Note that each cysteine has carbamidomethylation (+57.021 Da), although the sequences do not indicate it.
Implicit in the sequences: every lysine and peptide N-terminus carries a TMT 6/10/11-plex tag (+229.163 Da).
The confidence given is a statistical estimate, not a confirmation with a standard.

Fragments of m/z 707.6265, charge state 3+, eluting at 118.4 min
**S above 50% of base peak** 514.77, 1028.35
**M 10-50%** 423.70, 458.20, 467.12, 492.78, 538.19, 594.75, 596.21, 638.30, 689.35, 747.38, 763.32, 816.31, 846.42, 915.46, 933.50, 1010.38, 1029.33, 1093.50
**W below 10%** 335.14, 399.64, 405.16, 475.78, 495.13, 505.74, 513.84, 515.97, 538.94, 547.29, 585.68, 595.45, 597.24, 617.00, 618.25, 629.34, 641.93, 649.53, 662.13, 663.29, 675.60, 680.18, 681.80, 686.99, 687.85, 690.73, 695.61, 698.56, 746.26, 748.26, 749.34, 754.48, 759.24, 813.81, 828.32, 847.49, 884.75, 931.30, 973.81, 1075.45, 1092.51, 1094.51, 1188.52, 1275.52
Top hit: CDLEVSCPDGYTCCR (0.99)
Molecular formula: C81[13C]4H134N23[15N]O31S4 | Calculated monoisotopic mass: 2119.8634 Da | Matched intensity: 80% | Cleavages seen: 11 of 14 | Protein: Progranulin (Grn, P23785) | Taxon: Rattus norvegicus | Neutral mass: 2119.858 Da
Fragment ions:
* 335.14 = y2
* 495.13 = y3
* 596.21 = y4
* 759.24 = y5
* 816.31 = y6
* 931.30 = y7
* 1028.35 = y8
* 514.77 = y8++
* 1188.52 = y9
* 594.75 = y9++
* 1275.52 = y10
* 638.30 = y10++
* 687.85 = y11++
* 618.25 = b3
* 747.38 = b4
* 846.42 = b5
* 423.70 = b5++
* 933.50 = b6
* 1093.50 = b7
* 547.29 = b7++
* 681.80 = b10++
* 763.32 = b11++
* 813.81 = b12++
* 1010.38 = y8-H2O
* 505.74 = y8-H2O++
* 915.46 = b6-H2O
* 1075.45 = b7-H2O
* 538.19 = b7-H2O++
* 597.24 = y4 M+1
* 748.26 = b4 M+1
* 847.49 = b5 M+1
* 1029.33 = y8 M+1
* 1094.51 = b7 M+1

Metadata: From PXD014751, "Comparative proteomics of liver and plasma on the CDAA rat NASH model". Sample origin: Rattus norvegicus. Recorded for this sample: strain: Han Wistar (RjHan:WI); time: 12 weeks on diet; diet: CDAA and CSAA animals mixed in one TMT plex. Protease used: trypsin. Tandem mass spectra were obtained on Orbitrap Fusion Lumos by means of CID fragmentation. Fragment tolerance: 0.5 m/z.